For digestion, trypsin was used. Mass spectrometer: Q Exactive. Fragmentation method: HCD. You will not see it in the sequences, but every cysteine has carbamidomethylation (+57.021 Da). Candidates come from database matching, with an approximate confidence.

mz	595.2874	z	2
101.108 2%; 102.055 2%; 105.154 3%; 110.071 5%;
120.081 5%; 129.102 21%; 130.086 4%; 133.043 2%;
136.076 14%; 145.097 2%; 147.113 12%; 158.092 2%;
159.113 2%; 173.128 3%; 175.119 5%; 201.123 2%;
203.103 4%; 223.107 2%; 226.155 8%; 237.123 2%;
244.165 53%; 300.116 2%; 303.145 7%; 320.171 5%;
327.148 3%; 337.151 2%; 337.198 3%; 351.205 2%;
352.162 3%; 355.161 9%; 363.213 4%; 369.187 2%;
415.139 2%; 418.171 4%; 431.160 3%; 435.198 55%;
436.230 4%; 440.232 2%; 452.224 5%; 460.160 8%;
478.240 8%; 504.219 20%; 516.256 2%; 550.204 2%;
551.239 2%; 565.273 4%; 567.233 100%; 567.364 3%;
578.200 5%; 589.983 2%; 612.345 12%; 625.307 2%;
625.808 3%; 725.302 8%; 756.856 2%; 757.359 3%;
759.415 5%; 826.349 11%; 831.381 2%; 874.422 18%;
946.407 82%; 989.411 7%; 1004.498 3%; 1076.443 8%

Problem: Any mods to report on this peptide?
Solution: Yes. Mods: cyclisation to pyroglutamate on the N-terminus.

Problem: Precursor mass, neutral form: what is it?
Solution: Taking the proton mass 1.00728 off the m/z and then multiplying by 2 gives 1188.560 Da.

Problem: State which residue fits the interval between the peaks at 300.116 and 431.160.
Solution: Gap of 131.044 observed, consistent with residue mass 131.040 for methionine (M).

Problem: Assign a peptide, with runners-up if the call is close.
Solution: [Gln->pyro-Glu]-QTSMFPRDPK [99%]

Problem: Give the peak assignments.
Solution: 101.108 Imm-K, 120.081 Imm-F, 129.102 y1-H2O+, 130.086 y1-NH3+, 147.113 y1+, 226.155 y2-H2O+, 244.165 y2+, 300.116 b3+, 369.187 int(PRD), 431.160 b4+, 516.256 int(FPRD), 612.345 y5+, 759.415 y6+, 831.381 b7+, 946.407 b8+

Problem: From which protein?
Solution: Aspartate--tRNA ligase, cytoplasmic (DARS1, P14868), residues 488 to 497.

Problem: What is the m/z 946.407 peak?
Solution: The peak at m/z 946.407 is assigned to b8+, which represents the first 8 residues (QTSMFPRD), charge 1+.

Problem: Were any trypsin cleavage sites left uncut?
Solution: After R7; 1 in total.